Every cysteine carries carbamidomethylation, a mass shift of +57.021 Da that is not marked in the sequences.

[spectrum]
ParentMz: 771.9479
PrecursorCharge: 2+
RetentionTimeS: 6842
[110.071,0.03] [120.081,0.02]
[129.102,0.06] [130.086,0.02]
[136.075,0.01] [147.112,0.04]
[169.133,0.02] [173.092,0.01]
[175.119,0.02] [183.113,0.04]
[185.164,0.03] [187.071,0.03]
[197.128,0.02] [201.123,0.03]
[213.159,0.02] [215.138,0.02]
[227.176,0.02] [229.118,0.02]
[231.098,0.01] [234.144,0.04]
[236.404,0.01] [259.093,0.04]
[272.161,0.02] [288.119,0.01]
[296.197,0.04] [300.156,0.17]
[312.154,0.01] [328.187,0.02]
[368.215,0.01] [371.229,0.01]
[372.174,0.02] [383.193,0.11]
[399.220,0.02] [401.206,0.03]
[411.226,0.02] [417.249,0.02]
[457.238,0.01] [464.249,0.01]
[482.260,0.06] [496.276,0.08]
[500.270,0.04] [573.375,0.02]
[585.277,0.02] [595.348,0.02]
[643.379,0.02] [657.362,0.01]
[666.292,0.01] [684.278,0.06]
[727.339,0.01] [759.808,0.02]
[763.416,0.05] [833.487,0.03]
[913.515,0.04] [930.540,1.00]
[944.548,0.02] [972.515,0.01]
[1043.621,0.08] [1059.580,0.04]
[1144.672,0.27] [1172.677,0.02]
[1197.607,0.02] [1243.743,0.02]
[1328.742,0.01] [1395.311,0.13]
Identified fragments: 175.12 y1 +R, 573.38 y5, 833.49 y7 +PY, 417.25 y7²⁺, 930.54 y8 +P, 1043.62 y9 +L, 1144.67 y10 +T, 1243.74 y11 +V, 187.07 b2 +AD, 300.16 b3 +L, 399.22 b4 +V, 500.27 b5 +T, 913.52 y8-NH3, 482.26 b5-H2O, 595.35 b6-H2O, 272.16 a3, 371.23 a4, 183.11 int VT-H2O, 185.16 int LV-CO, 197.13 int TL-H2O, 201.12 int VT, 213.16 int LV, 215.14 int TL, 229.12 int DL, 328.19 int DLV, 657.36 int PPYVTV, 136.08 imm. Y
Matches: {"ADLVTLPPYVTVVR": "high, 99%"}
Formula: C72H119N17O20
Calculated mass: 1541.8817 Da
Error: -0.3 ppm
Explained intensity: 65%
Bond coverage: 8 of 13
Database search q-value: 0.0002
Neutral mass: 1541.881 Da
Further peaks fit a co-eluting peptide: EELIDAIRQELSK/2 at m/z 772.42, with 147.11 y1, 234.14 y2, 259.09 b2, 372.17 b3, 944.55 y8, 1059.58 y9, 1197.61 b10

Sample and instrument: The biological material was derived from Rattus norvegicus. Proteins were proteolysed with trypsin. Spectrometer: Q Exactive.